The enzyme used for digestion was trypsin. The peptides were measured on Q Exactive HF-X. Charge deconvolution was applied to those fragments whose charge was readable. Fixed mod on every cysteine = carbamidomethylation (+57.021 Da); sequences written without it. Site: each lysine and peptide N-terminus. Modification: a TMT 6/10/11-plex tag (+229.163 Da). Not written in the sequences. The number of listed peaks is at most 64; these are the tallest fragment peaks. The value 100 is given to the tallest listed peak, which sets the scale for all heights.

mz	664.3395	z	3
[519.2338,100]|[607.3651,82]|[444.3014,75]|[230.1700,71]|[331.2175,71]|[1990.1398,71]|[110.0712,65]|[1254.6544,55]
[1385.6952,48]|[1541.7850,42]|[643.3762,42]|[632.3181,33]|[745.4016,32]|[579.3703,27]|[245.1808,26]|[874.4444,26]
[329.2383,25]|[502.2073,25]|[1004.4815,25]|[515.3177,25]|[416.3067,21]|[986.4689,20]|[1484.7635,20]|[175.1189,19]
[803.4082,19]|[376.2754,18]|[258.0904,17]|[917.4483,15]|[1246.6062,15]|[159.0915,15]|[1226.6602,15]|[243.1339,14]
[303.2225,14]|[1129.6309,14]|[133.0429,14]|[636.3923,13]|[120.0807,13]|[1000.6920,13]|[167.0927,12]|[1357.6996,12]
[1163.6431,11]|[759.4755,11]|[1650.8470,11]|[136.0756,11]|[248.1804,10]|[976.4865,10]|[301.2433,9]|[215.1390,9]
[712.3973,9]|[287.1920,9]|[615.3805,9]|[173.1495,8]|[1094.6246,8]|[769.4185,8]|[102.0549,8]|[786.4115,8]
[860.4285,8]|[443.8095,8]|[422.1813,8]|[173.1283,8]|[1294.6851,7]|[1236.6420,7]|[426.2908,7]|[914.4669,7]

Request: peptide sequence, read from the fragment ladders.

For the precursor at m/z 664.3395 in charge state 3+, the neutral mass is 1989.997 Da.

y ladder, read from the C-terminal end, beginning with water plus a proton (19.018):
y1 175.1189: +156.1011 = R
y3 422.1813: +247.0624 = tentatively C(+57.02) + S, order unknown
y4 519.2338: +97.0525 = P
y5 632.3181: +113.0843 = L/I
y6 745.4016: +113.0835 = L/I
y7 874.4444: +129.0428 = E
From the end of the y ladder to the whole peptide (MH+): 1116.56 = residues not identified by this step

Start at 1.007 (a proton) and follow the b series from the N-terminus:
b1 329.2383: +328.2310 = V with the terminal +229.16
b2 515.3177: +186.0794 = W
b3 643.3762: +128.0585 = Q
b4 803.4082: +160.0320 = C(+57.02)
b5 860.4285: +57.0203 = G
b6 917.4483: +57.0198 = G
b7 1004.4815: +87.0332 = S
b9 1246.6062: +242.1247 = tentatively E + L/I, order unknown

Between the cleavages of b 1004.4815 and y 874.4444, by the precursor mass: 113.09 = L/I

Sequence with mass gaps: VWQCGGSLELLP<gap 247.0624>R. L is written for L/I.

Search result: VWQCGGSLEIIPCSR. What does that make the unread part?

C(cam)S weighs 247.063, for the gap of 247.0624.
Whole peptide: calculated 1989.997 Da, measured 1989.997.

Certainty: very strong
Interpreted peaks: y1 = 175.1189, y3 = 422.1813, y4 = 519.2338, y5 = 632.3181, y6 = 745.4016, y7 = 874.4444, b1 = 329.2383, b2 = 515.3177, b3 = 643.3762, b4 = 803.4082, b5 = 860.4285, b6 = 917.4483, b7 = 1004.4815, b9 = 1246.6062, y4-NH3 = 502.2073, b7-H2O = 986.4689, a1 = 301.2433, a3 = 615.3805, a7 = 976.4865, immonium E = 102.0549, immonium C(cam) = 133.0429, immonium W = 159.0915, intact tag = 230.1700